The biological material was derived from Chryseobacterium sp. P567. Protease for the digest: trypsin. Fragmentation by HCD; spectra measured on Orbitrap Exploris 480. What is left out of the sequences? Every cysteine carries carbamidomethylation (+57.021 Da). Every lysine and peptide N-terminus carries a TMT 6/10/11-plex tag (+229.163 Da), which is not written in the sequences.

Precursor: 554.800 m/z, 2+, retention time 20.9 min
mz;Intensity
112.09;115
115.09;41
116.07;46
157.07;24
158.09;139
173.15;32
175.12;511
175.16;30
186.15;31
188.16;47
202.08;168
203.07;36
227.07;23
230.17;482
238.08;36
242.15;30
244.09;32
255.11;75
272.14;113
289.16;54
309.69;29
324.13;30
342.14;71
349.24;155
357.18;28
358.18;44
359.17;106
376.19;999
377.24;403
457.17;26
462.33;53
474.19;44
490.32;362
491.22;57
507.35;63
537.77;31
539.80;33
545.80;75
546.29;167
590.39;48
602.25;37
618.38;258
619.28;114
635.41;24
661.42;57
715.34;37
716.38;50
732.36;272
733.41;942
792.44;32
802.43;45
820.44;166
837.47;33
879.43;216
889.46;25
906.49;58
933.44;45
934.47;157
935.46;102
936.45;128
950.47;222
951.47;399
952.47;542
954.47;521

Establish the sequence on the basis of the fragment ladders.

Precursor neutral mass is 1107.585 Da (m/z 554.800, charge state 2+).

y ladder (C-terminus first), start = water + proton (19.018):
y1 175.12: +156.10 = R
y2 289.16: +114.04 = N
y3 376.19: +87.03 = S
y4 491.22: +115.03 = D
y5 619.28: +128.06 = Q
y6 732.36: +113.08 = L/I
Step from the last y ion to MH+: 376.23 = F with the terminal +229.16

b series, read from the N-terminus, beginning at a proton (1.007):
b1 377.24: +376.23 = F with the terminal +229.16
b2 490.32: +113.08 = L/I
b3 618.38: +128.06 = Q
b4 733.41: +115.03 = D
b5 820.44: +87.03 = S
MH+ minus water minus the last b ion: 270.14 = perhaps N + R (order unknown)

matched_peptide = FLQDSNR; calculated_mass = 1107.588 Da. These steps cannot tell L from I.

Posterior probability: 99%
Interpreted peaks: y1 +R at 175.12, y2 +N at 289.16, y3 +S at 376.19, y4 +D at 491.22, y5 +Q at 619.28, y6 +L at 732.36, b1 +F at 377.24, b2 +L at 490.32, b3 +Q at 618.38, b4 +D at 733.41, b5 +S at 820.44, y1-NH3 at 158.09, y2-NH3 at 272.14, y3-H2O at 358.18, y3-NH3 at 359.17, y4-NH3 at 474.19, y5-NH3 at 602.25, y6-NH3 at 715.34, b4-NH3 at 716.38, b5-H2O at 802.43, a1 at 349.24, a2 at 462.33, a3 at 590.39, a5 at 792.44, precursor-H2O^2 at 545.80, precursor-NH3^2 at 546.29, int DS at 203.07, int LQ at 242.15, int QD at 244.09, int LQD at 357.18, imm R-NH3 at 112.09, cleaved tag at 230.17